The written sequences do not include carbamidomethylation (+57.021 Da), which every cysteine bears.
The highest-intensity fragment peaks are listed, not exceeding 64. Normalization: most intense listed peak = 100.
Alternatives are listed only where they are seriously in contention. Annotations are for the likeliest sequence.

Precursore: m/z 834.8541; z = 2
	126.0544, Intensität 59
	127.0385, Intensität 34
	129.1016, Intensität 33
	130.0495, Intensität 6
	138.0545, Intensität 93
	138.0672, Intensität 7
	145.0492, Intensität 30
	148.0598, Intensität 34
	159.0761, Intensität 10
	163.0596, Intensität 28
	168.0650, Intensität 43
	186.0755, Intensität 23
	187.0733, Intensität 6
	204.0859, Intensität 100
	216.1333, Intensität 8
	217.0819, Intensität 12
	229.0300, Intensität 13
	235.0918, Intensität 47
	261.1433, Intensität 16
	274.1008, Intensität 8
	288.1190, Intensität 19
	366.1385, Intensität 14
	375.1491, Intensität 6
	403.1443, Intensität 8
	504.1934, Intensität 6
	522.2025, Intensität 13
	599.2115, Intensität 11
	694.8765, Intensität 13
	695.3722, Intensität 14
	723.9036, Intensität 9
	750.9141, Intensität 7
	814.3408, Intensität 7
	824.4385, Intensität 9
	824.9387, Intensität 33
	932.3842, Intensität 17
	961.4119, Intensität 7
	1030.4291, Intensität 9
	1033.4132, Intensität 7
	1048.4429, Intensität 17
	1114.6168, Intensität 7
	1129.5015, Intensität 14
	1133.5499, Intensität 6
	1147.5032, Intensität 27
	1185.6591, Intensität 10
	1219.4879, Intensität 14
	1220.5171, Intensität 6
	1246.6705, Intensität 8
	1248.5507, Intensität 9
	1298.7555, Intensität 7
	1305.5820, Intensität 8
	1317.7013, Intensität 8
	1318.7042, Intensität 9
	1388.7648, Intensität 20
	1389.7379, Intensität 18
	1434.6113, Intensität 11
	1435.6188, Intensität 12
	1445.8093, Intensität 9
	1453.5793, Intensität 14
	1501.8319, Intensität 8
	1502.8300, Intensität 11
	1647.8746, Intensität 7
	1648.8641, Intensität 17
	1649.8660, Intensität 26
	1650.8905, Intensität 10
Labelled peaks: 130.0495 -> y1-18, 148.0598 -> y1, 216.1333 -> b2, 217.0819 -> y2-18, 235.0918 -> y2, 274.1008 -> int GES, 288.1190 -> int TGE, 375.1491 -> int TGES, 403.1443 -> y4-18, 504.1934 -> y5-18, 522.2025 -> y5, 599.2115 -> int PPCED, 814.3408 -> b7, 961.4119 -> b8, 1030.4291 -> b9-18, 1048.4429 -> b9, 1129.5015 -> b10-18, 1147.5032 -> b10, 1248.5507 -> b11, 1305.5820 -> b12, 1434.6113 -> b13, 1435.6188 -> b13 13C, 1453.5793 -> y13
Shortlist: {"KSPPCEDFSVTGESE": "99%"}
PTMs: only the fixed ones | Molecular formula: C69H105N17O29S | Matched intensity: 28% | Backbone bonds with an ion: 9 of 14 | Protein match: Microtubule-associated protein 1A (MAP1A, P78559) | Residues: 908-922 | Neutral mass: 1667.694 Da | Stretches of unproven order: K1-S2, P3-D7

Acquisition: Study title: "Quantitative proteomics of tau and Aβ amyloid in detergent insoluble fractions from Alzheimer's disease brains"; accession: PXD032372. Derived from Homo sapiens. The sample: material: frontal cortex; clinical group: Alzheimer's disease. The digesting enzyme was Lys-N. MS instrument: Orbitrap Eclipse | fragmentation: HCD.